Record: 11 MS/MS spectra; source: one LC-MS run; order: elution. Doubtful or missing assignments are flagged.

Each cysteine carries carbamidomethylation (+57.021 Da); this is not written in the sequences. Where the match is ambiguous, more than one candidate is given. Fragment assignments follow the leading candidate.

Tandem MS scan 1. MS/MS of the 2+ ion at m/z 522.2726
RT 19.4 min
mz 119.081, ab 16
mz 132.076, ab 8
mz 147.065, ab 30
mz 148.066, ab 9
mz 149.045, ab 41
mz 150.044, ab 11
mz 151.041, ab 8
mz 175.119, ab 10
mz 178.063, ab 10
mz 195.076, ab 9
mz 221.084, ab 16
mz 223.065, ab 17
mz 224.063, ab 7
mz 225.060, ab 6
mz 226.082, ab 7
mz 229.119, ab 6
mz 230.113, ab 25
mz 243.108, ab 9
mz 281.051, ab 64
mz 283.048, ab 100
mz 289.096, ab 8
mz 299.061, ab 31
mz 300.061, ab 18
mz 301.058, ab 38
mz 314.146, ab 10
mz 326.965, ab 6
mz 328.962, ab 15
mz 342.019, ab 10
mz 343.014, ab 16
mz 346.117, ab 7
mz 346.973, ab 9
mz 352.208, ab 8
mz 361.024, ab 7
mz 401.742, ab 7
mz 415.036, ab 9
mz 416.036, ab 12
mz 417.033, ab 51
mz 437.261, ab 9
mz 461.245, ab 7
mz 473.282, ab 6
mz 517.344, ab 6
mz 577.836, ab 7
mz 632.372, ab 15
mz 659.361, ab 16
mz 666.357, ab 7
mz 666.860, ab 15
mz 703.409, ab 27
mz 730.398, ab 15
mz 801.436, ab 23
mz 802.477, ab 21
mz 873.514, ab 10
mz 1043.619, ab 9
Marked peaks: 175.119 [y1]; 473.282 [y4]; 659.361 [y5]; 730.398 [y6]; 801.436 [y7]; 243.108 [b2]; 314.146 [b3]; 226.082 [b2-NH3]
Potential peptides:
- NQAAWQGLR	0.90
Mass error: -0.2 ppm

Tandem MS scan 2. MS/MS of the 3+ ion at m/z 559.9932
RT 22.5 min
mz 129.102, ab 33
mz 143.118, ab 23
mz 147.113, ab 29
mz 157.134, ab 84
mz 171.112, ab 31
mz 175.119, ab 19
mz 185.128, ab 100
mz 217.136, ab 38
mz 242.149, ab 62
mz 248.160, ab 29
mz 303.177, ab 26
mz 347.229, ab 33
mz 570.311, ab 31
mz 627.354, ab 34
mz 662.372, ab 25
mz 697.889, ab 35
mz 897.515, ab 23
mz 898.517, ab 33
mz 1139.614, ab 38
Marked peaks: 147.113 [y1]; 248.160 [y2]; 347.229 [y3]; 897.515 [y8]; 1139.614 [y10]; 570.311 [y10^2]; 662.372 [y12^2]; 697.889 [y13^2]; 185.128 [b2]; 129.102 [y1-H2O]; 157.134 [a2]; 143.118 [internal-AV-CO]; 171.112 [internal-AV]; 242.149 [internal-AVA]
Potential peptides:
- IAVAALNQSNIHVVTK	0.99
Mass error: +0.2 ppm

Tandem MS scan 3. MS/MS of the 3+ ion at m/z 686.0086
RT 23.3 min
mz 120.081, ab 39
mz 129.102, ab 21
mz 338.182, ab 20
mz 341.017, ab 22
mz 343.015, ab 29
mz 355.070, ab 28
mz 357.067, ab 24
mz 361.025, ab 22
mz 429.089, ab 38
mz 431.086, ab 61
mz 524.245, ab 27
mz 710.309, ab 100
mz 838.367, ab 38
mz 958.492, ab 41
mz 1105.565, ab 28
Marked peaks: 338.182 [y2]; 524.245 [y4]; 710.309 [y6]; 838.367 [y7]; 958.492 [b9]; 1105.565 [b10]; 120.081 [Imm-F]
Potential peptides:
- TRLTVQSGDFLQGEGEYR	0.90
Mass error: +0.9 ppm

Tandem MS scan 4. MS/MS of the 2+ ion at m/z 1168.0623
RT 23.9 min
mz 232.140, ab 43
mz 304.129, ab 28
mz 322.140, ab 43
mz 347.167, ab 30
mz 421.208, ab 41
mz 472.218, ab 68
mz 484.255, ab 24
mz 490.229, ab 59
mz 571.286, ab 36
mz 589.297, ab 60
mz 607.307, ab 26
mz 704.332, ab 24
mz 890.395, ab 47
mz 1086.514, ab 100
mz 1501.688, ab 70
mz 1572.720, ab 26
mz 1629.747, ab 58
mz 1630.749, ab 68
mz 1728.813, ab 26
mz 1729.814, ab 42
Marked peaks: 232.140 [y2]; 347.167 [y3]; 704.332 [y7]; 890.395 [y9]; 1086.514 [y11]; 1501.688 [y15]; 1572.720 [y16]; 1629.747 [y17]; 1728.813 [y18]; 322.140 [b3]; 421.208 [b4]; 607.307 [b6]; 304.129 [b3-H2O]; 490.229 [b5-H2O]; 589.297 [b6-H2O]; 1630.749 [y17 isotope]; 1729.814 [y18 isotope]
Potential peptides:
- SSFVSVVGAGETQPVADNATADGR	0.90
Mass error: +0.5 ppm

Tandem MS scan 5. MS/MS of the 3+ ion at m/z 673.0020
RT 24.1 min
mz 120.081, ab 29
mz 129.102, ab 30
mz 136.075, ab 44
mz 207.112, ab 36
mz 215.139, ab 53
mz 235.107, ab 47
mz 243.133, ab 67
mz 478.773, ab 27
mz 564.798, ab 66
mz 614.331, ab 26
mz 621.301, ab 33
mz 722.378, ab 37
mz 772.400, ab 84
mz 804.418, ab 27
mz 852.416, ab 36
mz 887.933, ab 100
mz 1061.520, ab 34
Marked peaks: 478.773 [y8^2]; 564.798 [y10^2]; 614.331 [y11^2]; 772.400 [y14^2]; 852.416 [y15^2]; 887.933 [y16^2]; 243.133 [b2]; 215.139 [a2]
Potential peptides:
- LEACTSQVGDWTRPLAGR	0.90
Mass error: -0.3 ppm

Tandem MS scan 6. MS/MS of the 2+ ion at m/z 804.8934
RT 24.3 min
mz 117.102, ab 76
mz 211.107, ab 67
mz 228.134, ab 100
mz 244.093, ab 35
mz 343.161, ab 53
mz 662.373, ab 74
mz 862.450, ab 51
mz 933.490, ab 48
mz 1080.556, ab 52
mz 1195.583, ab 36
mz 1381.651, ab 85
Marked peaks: 662.373 [y6]; 862.450 [y8]; 933.490 [y9]; 1080.556 [y10]; 1195.583 [y11]; 1381.651 [y13]; 228.134 [b2]; 343.161 [b3]; 211.107 [b2-NH3]; 244.093 [internal-QD]
Potential peptides:
- VQDADFAAETAELTK	0.99
Mass error: +2.7 ppm

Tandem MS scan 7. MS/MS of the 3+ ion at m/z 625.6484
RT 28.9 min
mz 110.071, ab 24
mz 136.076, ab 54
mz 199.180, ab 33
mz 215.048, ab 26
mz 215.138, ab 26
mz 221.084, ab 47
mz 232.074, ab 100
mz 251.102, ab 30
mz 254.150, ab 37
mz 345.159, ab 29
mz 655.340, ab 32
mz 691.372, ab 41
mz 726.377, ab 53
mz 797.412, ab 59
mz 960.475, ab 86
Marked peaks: 655.340 [y5]; 726.377 [y6]; 797.412 [y7]; 960.475 [y8]; 232.074 [b2]; 345.159 [b3]; 215.138 [internal-TL]; 110.071 [Imm-H]; 136.076 [Imm-Y]
Potential peptides:
- ACLLENTLYAAEELHK	0.90
Mass error: -0.5 ppm

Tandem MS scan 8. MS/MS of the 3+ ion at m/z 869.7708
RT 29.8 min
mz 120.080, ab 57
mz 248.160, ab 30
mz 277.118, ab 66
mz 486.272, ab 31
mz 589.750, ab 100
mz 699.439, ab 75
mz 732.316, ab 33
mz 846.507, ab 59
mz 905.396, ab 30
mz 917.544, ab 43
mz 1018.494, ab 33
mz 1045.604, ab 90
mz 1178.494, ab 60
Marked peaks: 248.160 [y2]; 699.439 [y7]; 846.507 [y8]; 917.544 [y9]; 1045.604 [y11]; 277.118 [b2]; 905.396 [b8]; 1178.494 [b11]; 589.750 [b11^2]; 732.316 [b14^2]; 120.080 [Imm-F]
Potential peptides:
- FEAEKDNASADIGDVGAAFGPIALTK	0.90
Mass error: +1.6 ppm

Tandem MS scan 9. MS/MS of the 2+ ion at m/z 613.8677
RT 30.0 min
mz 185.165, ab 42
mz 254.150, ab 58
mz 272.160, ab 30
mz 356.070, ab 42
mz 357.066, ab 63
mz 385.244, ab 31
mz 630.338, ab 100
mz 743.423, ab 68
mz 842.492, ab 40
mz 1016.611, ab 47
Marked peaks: 630.338 [y6]; 743.423 [y7]; 842.492 [y8]; 272.160 [b3]; 385.244 [b4]; 254.150 [b3-H2O]
Potential peptides:
- ASILVLGPMVAR	0.90
Mass error: -0.7 ppm

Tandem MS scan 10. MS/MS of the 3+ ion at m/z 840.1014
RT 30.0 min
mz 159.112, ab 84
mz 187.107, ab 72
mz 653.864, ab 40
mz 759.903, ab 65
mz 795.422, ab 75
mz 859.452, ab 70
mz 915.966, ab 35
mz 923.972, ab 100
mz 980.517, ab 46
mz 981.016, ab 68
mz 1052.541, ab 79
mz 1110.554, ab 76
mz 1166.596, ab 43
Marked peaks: 980.517 [y8]; 653.864 [y11^2]; 759.903 [y13^2]; 795.422 [y14^2]; 859.452 [y15^2]; 923.972 [y16^2]; 1052.541 [y19^2]; 1166.596 [y21^2]; 187.107 [b2]; 159.112 [a2]
Potential peptides:
- SVLDGSLEQAPDNVLLYATSNRR	0.90
Mass error: +0.0 ppm

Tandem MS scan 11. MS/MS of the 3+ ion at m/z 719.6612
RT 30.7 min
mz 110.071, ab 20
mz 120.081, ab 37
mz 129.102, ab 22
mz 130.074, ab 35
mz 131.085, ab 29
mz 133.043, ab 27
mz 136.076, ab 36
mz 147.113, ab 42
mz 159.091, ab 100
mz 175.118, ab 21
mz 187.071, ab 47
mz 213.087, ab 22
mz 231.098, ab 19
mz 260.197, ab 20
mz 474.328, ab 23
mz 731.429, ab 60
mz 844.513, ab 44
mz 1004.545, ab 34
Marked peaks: 147.113 [y1]; 260.197 [y2]; 474.328 [y4]; 731.429 [y6]; 844.513 [y7]; 1004.545 [y8]; 187.071 [b2]; 129.102 [y1-H2O]; 213.087 [internal-ET-H2O]; 231.098 [internal-ET]; 133.043 [Imm-C(cam)]; 136.076 [Imm-Y]; 159.091 [Imm-W]
Potential peptides:
- GETEEEYEWCLEQTILK	0.65
- GETEEEYEWCIEQTILK	0.25

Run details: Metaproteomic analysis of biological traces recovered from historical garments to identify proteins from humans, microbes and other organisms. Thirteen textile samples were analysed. Recorded for this sample: material: biological traces on historical clothing; extract: SDS-PAGE single band, trypsin digest. Protein cleavage by trypsin. Mass spectrometer used: Orbitrap Astral.